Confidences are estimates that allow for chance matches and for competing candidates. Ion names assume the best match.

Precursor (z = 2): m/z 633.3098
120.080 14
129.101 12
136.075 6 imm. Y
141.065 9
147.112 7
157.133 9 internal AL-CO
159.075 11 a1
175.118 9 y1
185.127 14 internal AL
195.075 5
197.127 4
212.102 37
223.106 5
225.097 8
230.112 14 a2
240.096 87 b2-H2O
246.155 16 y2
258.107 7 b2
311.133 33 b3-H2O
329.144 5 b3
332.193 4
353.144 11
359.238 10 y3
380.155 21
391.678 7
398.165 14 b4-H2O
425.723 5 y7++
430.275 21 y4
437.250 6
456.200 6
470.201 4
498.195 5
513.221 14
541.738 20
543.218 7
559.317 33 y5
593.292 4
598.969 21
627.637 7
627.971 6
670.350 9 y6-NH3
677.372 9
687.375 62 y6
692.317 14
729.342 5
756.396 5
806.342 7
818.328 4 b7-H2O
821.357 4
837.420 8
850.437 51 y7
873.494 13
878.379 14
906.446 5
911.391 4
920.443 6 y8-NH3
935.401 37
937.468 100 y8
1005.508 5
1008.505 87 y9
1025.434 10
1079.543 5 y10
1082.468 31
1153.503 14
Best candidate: [+57.0215]-EAASYQEALAR
Posterior probability: 45%
Lower-ranked matches: E[+57.0215]AASYQEALAR - 40%
The site of the modification is ambiguous.
From protein: Glial fibrillary acidic protein (GFAP, P14136) | Species: Homo sapiens | Precursor neutral mass: 1264.605 Da

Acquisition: Organism of origin: Homo sapiens. Protease used: trypsin. Instrument: Orbitrap Fusion Lumos, HCD.